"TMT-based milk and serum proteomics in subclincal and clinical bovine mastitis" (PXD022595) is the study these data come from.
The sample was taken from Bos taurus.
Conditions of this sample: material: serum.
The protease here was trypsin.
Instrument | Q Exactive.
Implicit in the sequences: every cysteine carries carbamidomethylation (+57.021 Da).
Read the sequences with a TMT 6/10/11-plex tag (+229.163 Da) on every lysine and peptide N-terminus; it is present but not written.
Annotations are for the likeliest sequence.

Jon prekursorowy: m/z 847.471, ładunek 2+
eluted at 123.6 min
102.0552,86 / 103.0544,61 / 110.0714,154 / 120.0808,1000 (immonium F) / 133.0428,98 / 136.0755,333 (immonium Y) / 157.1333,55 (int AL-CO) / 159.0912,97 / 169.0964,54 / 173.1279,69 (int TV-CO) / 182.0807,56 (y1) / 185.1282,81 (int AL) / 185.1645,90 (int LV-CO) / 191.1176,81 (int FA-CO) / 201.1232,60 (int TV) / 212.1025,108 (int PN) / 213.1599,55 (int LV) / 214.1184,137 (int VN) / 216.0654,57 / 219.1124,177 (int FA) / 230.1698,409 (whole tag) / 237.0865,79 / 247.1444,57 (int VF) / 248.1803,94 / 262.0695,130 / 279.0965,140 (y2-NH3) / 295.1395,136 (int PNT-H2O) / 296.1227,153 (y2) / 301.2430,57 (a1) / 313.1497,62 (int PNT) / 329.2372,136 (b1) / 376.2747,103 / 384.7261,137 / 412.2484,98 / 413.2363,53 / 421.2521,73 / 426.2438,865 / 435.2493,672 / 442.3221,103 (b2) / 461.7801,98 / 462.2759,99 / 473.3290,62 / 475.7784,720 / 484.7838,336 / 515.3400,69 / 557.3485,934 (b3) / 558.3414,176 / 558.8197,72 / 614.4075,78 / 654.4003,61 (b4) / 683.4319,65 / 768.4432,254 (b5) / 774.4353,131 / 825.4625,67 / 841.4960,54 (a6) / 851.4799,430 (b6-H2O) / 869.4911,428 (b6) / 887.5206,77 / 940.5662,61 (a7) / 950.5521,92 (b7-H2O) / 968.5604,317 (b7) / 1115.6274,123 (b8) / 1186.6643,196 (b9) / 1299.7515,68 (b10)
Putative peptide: VLDPNTVFALVNY [0.99]
Modified residues: only the fixed ones | Theoretical neutral mass: 1692.9290 Da | Matched intensity: 57% | Bonds covered: 12 of 12 | Specificity: one end was not made by the enzyme | Order not shown by the fragments: none